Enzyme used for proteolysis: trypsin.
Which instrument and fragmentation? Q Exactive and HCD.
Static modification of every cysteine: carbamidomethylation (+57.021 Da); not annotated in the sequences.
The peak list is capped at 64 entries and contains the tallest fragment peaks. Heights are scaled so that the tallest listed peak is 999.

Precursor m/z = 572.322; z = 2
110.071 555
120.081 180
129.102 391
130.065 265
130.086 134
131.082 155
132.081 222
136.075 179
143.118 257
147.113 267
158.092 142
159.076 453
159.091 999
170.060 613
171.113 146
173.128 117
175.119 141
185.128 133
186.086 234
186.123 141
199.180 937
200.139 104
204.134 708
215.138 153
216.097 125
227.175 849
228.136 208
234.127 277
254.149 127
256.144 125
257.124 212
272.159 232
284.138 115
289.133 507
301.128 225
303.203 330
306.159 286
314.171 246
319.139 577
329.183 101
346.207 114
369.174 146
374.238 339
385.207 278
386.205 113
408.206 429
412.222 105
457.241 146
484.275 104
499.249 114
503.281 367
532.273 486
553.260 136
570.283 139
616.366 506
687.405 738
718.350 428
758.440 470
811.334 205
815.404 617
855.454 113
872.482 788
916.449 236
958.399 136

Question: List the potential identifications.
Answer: TGINAALEAVGK (almost certain)

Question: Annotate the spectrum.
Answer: 147.113 is y1, 204.134 is y2, 303.203 is y3, 374.238 is y4, 503.281 is y5, 616.366 is y6, 687.405 is y7, 758.440 is y8, 872.482 is y9, 159.076 is b2, 272.159 is b3, 386.205 is b4, 457.241 is b5, 129.102 is y1-H2O, 130.086 is y1-NH3, 186.123 is y2-H2O, 855.454 is y9-NH3, 254.149 is b3-H2O, 369.174 is b4-NH3, 131.082 is a2, 228.136 is internal-AVG, 257.124 is internal-NAA, 314.171 is internal-ALE, 385.207 is internal-AALE

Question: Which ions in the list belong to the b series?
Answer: b2, b3, b4 and b5.

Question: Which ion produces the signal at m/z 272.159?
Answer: The signal at m/z 272.159 is annotated b3: the first 3 residues (TGI), charge 1+.

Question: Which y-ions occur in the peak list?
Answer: y1, y2, y3, y4, y5, y6, y7, y8 and y9.